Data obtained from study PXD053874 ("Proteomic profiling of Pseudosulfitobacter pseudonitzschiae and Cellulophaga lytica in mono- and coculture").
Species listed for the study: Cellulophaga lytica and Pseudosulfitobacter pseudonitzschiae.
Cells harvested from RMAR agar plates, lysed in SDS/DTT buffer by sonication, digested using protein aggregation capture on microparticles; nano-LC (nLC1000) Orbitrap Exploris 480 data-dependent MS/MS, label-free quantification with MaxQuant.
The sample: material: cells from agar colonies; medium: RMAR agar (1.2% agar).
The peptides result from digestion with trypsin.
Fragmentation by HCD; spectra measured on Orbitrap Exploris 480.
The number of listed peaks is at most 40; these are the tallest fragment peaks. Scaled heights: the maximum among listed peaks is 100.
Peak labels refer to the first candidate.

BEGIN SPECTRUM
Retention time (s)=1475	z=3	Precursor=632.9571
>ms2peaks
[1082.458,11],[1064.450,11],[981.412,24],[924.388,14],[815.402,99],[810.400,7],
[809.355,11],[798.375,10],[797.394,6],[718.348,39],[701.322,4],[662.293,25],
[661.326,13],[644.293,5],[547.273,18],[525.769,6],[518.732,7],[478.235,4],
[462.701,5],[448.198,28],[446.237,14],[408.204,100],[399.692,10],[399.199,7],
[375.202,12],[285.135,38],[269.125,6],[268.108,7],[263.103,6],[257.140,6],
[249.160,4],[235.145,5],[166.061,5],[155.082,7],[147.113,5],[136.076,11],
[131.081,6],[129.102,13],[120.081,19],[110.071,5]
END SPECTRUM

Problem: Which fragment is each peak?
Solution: 408.20 (y9++), 815.40 (y9), 718.35 (y8), 285.14 (b2), 448.20 (b3), 662.29 (b5), 981.41 (b8), 120.08 (F immonium), 924.39 (b7), 446.24 (y5), 661.33 (y7), 129.10 (y1-H2O), 375.20 (y4), 809.36 (b6), 136.08 (Y immonium), 1064.45 (b9-H2O), 1082.46 (b9), 399.69 (y9-NH3++), 798.38 (y9-NH3), 155.08 (PG internal), 399.20 (y9-H2O++), 257.14 (a2), 131.08 (y2++), 263.10 (DF internal), 269.13 (PGN internal), 797.39 (y9-H2O), 110.07 (H immonium), 147.11 (y1), 462.70 (b7++), 701.32 (y8-NH3), 478.24 (y11-H2O++)

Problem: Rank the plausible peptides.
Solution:
* FHYVDFDGTPGNTAGGNK [almost certain]

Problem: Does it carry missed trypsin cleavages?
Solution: Missed cleavages: none.

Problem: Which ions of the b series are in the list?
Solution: b2, b3, b5, b6, b7, b8 and b9.

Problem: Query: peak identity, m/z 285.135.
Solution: The m/z 285.135 peak is b2, meaning the first 2 residues (FH), charge 1+.